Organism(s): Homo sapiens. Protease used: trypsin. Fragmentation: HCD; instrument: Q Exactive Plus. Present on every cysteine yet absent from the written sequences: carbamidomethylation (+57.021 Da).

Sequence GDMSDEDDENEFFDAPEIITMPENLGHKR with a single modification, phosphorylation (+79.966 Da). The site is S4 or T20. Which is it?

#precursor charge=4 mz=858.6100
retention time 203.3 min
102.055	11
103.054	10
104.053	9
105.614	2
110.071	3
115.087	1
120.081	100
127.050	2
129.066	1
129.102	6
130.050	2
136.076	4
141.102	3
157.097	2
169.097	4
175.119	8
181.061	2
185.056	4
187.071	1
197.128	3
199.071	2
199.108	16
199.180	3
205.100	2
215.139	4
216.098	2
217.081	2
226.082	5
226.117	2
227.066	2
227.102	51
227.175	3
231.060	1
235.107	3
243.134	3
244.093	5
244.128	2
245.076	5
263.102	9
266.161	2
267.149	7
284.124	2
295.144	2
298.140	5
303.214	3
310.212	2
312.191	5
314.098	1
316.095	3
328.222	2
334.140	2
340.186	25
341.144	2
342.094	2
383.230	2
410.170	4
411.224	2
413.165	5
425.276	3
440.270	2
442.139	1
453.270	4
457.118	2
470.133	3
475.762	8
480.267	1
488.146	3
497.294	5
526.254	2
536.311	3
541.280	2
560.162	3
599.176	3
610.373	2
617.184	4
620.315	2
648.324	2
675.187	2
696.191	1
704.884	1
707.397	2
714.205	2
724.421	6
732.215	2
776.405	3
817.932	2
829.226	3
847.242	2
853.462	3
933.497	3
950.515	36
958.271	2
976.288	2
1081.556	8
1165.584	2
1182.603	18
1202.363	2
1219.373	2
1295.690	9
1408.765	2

The evidence from y14++ at 817.932, y10 at 1182.603 and y11 at 1295.690 fits S4 and not T20. S4 is the site: GDMS(+79.97)DEDDENEFFDAPEIITMPENLGHKR.

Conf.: confident
Assignments: [(175.119, "y1"), (303.214, "y2"), (440.270, "y3"), (497.294, "y4"), (610.373, "y5"), (724.421, "y6"), (853.462, "y7"), (950.515, "y8"), (475.762, "y8++"), (1081.556, "y9"), (541.280, "y9++"), (1182.603, "y10"), (1295.690, "y11"), (1408.765, "y12"), (704.884, "y12++"), (817.932, "y14++"), (480.267, "y4-NH3"), (707.397, "y6-NH3"), (933.497, "y8-NH3"), (1165.584, "y10-NH3"), (488.146, "b5-H3PO4"), (617.184, "b6-H3PO4"), (732.215, "b7-H3PO4"), (847.242, "b8-H3PO4"), (976.288, "b9-H3PO4"), (1219.373, "b11-H3PO4"), (141.102, "int AP-CO"), (169.097, "int AP"), (187.071, "int DA"), (197.128, "int IT-H2O"), (199.108, "int PE-CO"), (199.180, "int II-CO"), (215.139, "int IT"), (216.098, "int EN-CO"), (217.081, "int DE-CO"), (226.082, "int EN-H2O"), (227.066, "int DE-H2O"), (227.102, "int PE"), (227.175, "int II"), (231.060, "int DD"), (235.107, "int FD-CO"), (243.134, "int EI"), (244.093, "int EN"), (245.076, "int DE"), (263.102, "int FD"), (266.161, "int HK"), (267.149, "int FF-CO"), (284.124, "int DAP"), (295.144, "int FF"), (298.140, "int APE"), (310.212, "int IIT-H2O"), (328.222, "int IIT"), (334.140, "int FDA"), (340.186, "int PEI"), (341.144, "int PEN"), (410.170, "int FFD"), (411.224, "int APEI"), (413.165, "int DAPE"), (453.270, "int PEII"), (102.055, "imm E"), (104.053, "imm M"), (110.071, "imm H"), (120.081, "imm F")]